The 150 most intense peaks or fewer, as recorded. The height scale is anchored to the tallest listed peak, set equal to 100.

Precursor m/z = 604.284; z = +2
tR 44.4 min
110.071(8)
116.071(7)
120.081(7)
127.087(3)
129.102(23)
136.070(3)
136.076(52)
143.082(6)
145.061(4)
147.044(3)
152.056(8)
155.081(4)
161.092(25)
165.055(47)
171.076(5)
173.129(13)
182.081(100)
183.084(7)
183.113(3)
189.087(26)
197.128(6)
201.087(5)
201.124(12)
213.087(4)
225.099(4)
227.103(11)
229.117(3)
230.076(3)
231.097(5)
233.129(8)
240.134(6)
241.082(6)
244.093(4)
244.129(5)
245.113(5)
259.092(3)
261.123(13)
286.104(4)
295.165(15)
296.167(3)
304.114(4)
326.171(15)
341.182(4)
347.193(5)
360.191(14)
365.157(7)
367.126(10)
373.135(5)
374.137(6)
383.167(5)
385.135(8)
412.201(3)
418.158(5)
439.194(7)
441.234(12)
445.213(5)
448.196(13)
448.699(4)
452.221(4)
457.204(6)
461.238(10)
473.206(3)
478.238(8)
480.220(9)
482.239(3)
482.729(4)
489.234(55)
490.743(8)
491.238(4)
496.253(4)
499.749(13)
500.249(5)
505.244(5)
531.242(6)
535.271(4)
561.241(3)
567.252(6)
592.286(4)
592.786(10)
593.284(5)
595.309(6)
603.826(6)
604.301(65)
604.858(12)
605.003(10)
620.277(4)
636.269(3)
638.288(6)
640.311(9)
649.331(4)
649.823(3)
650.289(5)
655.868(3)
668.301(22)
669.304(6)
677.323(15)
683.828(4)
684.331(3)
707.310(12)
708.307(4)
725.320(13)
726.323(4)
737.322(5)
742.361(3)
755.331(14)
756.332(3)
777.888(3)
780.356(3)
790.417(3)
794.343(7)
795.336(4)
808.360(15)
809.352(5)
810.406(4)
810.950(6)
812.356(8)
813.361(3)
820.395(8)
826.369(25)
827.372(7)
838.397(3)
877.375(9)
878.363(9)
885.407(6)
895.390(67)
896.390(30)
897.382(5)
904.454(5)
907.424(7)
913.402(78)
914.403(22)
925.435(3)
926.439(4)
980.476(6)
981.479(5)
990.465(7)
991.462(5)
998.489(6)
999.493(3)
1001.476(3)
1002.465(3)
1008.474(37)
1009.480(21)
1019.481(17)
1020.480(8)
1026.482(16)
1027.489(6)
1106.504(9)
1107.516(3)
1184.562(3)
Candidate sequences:
#1 TSDNIHSASLY 0.99
Monoisotopic mass: 1206.5517 Da
Matched intensity: 51%
Bond coverage: 10 of 10
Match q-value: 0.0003
Protein match: Histone-lysine N-methyltransferase ASH1L (ASH1L, Q9NR48)
Location: 2384-2394
Species: Homo sapiens
Measured neutral mass: 1206.553 Da
Residues whose order the peaks leave open: none
Annotated peaks:
182.081,y1
295.165,y2
677.323,y6
790.417,y7
904.454,y8
1019.481,y9
1106.504,y10
189.087,b2
304.114,b3
418.158,b4
531.242,b5
668.301,b6
755.331,b7
826.369,b8
913.402,b9
457.204,b9²⁺
1026.482,b10
1001.476,y9-H2O
171.076,b2-H2O
286.104,b3-H2O
650.289,b6-H2O
737.322,b7-H2O
808.360,b8-H2O
895.390,b9-H2O
448.196,b9-H2O²⁺
1008.474,b10-H2O
161.092,a2
885.407,a9
998.489,a10
173.129,internal SL-CO
183.113,internal SL-H2O
201.124,internal SL
225.099,internal HS
230.076,internal DN
383.167,internal HSAS
480.220,internal DNIH
110.071,Imm-H
136.076,Imm-Y
183.084,y1 13C
296.167,y2 13C
448.699,b9-H2O²⁺ 13C
669.304,b6 13C
756.332,b7 13C
827.372,b8 13C
896.390,b9-H2O 13C
914.403,b9 13C
999.493,a10 13C
1009.480,b10-H2O 13C
1020.480,y9 13C
1027.489,b10 13C
1107.516,y10 13C

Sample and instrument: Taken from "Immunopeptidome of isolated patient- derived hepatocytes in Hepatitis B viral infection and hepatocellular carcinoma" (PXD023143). Organism(s): Homo sapiens. Recorded for this sample: extract: HLA-I bound peptides (immunoprecipitation). The spectra come from peptides that were not subjected to protease digestion. For these measurements the instrument was Orbitrap Fusion Lumos and fragmentation was done by HCD.